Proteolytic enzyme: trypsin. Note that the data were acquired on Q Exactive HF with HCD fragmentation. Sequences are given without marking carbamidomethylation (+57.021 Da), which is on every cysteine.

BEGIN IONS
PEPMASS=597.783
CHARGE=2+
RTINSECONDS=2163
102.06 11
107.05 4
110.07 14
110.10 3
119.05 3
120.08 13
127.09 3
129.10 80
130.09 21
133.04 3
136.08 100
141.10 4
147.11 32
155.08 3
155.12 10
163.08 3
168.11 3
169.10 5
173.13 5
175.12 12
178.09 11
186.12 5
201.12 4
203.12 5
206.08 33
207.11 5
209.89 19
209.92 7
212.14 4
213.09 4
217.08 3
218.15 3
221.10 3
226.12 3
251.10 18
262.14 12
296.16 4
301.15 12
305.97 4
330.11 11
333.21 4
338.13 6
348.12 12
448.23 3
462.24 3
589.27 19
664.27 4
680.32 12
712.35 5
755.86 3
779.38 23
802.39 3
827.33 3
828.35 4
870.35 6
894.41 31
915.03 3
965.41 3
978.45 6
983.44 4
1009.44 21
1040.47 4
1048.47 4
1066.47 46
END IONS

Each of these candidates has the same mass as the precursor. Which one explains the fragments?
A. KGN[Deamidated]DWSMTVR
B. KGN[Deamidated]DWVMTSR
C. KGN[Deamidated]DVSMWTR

Pick C, KGN[Deamidated]DVSMWTR. Matches among the b and y ions: 7 for A, 7 for B and 9 for C.

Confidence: 99%
Peak labels: {"168.11": "b2-H2O", "169.10": "b2-NH3", "175.12": "y1", "186.12": "b2", "301.15": "b3", "462.24": "y3", "589.27": "prec-NH3²⁺", "680.32": "y5", "779.38": "y6", "894.41": "y7", "1009.44": "y8", "1066.47": "y9"}